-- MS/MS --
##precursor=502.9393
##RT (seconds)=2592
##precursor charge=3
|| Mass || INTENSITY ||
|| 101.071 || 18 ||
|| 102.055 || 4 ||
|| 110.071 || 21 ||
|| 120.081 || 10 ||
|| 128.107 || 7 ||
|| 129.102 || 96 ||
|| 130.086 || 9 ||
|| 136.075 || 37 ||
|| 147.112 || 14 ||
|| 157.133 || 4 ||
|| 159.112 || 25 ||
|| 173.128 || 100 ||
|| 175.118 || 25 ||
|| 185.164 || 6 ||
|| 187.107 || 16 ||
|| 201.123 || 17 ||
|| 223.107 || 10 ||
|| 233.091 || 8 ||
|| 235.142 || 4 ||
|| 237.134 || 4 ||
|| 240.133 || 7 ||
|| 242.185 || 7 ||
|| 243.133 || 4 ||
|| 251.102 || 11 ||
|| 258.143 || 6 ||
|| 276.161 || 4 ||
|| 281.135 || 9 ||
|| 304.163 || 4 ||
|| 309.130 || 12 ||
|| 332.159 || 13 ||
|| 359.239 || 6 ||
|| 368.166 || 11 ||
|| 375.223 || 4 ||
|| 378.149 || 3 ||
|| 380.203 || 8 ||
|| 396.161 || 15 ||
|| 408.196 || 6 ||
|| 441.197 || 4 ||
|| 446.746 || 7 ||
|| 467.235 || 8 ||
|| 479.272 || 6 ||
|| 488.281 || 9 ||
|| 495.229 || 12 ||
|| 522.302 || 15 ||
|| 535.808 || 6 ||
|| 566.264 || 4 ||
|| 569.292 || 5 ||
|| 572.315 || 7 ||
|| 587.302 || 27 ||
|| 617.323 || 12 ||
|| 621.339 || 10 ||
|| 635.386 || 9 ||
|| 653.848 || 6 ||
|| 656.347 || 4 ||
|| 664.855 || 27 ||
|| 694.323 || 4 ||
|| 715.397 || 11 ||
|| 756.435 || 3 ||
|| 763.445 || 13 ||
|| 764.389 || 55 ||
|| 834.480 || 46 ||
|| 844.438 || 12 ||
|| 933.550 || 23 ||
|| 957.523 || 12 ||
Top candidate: TVYSVLEKPDVEK, probability 0.99
Mods: none; Molecular formula: C68H111N15O23; Explained intensity: 40%; Bond coverage: 8 of 12; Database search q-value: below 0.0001; Protein match: Proteasome subunit alpha type-4 (Prosalpha3, P18053); Position in protein: 226-238; Species: Drosophila melanogaster; Order taken from the database: T1-V2, S4-V5, P9-D10, V11-E12
Annotation:
147.11 → y1
375.22 → y3
587.30 → y5
715.40 → y6
844.44 → y7
957.52 → y8
572.32 → y10 2+
653.85 → y11 2+
201.12 → b2
129.10 → y1-H2O
130.09 → y1-NH3
258.14 → y2-H2O
569.29 → y5-H2O
173.13 → a2
441.20 → internal PDVE
102.06 → imm. E
136.08 → imm. Y

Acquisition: Sampled organism(s): Drosophila melanogaster. The protease used was trypsin. Instrument and fragmentation method: Q Exactive, HCD.